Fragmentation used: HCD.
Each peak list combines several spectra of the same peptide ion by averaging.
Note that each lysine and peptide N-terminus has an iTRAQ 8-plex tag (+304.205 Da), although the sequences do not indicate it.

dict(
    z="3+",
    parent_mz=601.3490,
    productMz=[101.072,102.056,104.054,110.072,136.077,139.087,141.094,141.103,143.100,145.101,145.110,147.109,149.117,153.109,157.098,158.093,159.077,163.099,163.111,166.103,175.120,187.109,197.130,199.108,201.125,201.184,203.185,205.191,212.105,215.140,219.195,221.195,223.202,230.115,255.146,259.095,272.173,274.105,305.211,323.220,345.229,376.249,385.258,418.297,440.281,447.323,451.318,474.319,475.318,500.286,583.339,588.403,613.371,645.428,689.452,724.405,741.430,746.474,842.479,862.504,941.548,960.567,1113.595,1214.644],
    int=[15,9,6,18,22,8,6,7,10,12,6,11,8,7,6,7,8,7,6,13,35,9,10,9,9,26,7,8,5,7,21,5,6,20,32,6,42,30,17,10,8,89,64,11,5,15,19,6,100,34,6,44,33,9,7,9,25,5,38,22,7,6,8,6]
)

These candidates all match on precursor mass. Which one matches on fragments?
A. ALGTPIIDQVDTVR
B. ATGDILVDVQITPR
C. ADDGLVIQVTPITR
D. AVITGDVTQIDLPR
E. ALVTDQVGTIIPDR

D fits best. b and y ions matched to peaks: 2 for A, 4 for B, 2 for C, 16 for D and 8 for E.

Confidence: 99%
Ions assigned: 101.072: immonium Q, 158.093: y1-NH3, 159.077: int TG, 175.120: y1, 197.130: int IT-H2O, 201.125: int VT, 212.105: int TQ-H2O, 215.140: int IT, 230.115: int TQ, 255.146: y2-NH3, 272.173: y2, 274.105: int TGD, 305.211: intact tag, 376.249: b1, 385.258: y3, 447.323: a2, 475.318: b2, 500.286: y4, 588.403: b3, 613.371: y5, 689.452: b4, 724.405: y6-NH3, 741.430: y6, 746.474: b5, 842.479: y7, 941.548: y8, 960.567: b7, 1113.595: y10, 1214.644: y11